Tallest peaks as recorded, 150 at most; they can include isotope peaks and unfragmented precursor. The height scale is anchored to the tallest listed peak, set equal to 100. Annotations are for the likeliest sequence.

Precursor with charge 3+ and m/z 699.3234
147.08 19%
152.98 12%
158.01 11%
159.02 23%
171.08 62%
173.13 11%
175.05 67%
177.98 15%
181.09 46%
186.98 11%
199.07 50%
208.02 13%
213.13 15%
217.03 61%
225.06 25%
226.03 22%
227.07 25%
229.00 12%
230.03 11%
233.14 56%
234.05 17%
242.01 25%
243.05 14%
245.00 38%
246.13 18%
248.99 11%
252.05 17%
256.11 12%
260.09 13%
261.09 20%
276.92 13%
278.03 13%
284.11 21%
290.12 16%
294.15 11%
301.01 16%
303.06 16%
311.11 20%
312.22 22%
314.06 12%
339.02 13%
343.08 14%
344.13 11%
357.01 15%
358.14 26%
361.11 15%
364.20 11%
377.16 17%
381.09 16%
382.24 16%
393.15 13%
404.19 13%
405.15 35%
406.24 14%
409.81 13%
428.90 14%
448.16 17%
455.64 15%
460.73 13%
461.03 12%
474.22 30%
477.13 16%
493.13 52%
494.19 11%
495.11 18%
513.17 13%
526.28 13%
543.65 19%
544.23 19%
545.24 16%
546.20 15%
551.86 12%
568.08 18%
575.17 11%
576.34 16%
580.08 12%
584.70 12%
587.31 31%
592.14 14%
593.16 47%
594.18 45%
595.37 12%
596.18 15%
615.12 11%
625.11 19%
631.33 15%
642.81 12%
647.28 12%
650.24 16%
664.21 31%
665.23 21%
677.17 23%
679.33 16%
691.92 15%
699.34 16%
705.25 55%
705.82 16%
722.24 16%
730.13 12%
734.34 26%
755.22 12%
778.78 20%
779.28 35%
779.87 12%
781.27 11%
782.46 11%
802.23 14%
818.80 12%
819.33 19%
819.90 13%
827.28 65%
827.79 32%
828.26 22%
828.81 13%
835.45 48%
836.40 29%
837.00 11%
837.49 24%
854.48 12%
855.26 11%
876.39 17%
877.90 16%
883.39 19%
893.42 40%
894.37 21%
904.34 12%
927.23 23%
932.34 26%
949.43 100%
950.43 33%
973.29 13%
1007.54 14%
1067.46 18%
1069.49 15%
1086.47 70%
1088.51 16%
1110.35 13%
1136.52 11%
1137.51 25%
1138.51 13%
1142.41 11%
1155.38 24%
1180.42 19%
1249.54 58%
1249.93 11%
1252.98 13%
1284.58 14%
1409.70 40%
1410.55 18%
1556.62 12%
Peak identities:
175.05: y1 +R
290.12: y2 +D
361.11: y3 +A
181.09: y3^2
474.22: y4 +L
587.31: y5 +L
734.34: y6 +F
835.45: y7 +T
949.43: y8 +N
1086.47: y9 +H
543.65: y9^2
1249.54: y10 +Y
1409.70: y11 +C[Carbamidomethyl]
705.25: y11^2
1556.62: y12 +F
779.28: y12^2
827.28: y13^2 +P
877.90: y14^2 +T
245.00: b2 +ED
631.33: b10^2
755.22: b12^2 +TF
158.01: y1-NH3
343.08: y3-H2O
217.03: a2
314.06: a3
836.40: y7 iso1
950.43: y8 iso1
1410.55: y11 iso1
Best match: EDPTPFC[Carbamidomethyl]YHNTFLLADR, probability 99%
Mods: carbamidomethylation on C7; Formula: C94H134N24O29S; Monoisotopic mass: 2094.9469 Da; Neutral mass: 2094.948 Da

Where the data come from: The proteins had been digested by trypsin. Frag. method: HCD. The fragment scans are low resolution (about ±0.5 m/z).